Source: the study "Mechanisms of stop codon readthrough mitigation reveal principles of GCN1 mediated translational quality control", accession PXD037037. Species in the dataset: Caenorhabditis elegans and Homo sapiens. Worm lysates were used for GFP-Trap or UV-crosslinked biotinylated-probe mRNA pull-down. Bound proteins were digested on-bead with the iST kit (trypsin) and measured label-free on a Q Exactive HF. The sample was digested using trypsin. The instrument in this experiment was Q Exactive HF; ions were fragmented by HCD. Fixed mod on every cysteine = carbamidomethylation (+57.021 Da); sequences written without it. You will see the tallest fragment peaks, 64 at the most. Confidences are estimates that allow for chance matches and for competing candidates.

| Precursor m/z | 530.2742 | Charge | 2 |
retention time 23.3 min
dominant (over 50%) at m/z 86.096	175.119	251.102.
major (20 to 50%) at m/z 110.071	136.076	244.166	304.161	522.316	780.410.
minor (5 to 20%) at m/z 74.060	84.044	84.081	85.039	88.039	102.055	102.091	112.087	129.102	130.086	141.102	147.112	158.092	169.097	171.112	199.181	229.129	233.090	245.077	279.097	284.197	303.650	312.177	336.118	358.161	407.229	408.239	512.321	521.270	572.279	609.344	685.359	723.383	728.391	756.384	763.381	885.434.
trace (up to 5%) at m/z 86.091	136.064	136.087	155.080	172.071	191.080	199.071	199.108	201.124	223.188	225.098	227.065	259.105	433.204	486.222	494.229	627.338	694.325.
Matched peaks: imm. E-H2O at 84.044, imm. L/I at 86.096, imm. D at 88.039, a1 at 102.055, imm. R-NH3 at 112.087, y1-NH3 at 158.092, y1 at 175.119, b2-H2O at 227.065, b2 at 245.077, y2 at 304.161, b3 at 358.161, y6^2+ at 408.239, y3 at 433.204, int. LIRE at 512.321, p-H2O^2+ at 521.270, y4-NH3 at 572.279, y5-NH3 at 685.359, a6 at 728.391, b6 at 756.384, b7 at 885.434
ID: EDLIREER [probable]
Modifications: none | Chemical formula: C43H74N14O17 | Monoisotopic mass: 1058.5356 Da | Bond coverage: 5 of 7 | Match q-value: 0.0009 | Order taken from the database: E1-D2, I4-R5
Probably mixed in: DYGNSPLHR, charge 2, m/z 529.75; its peaks: b2 at 279.097, y2 at 312.177, b3 at 336.118, y4 at 522.316, y5 at 609.344, y7 at 780.410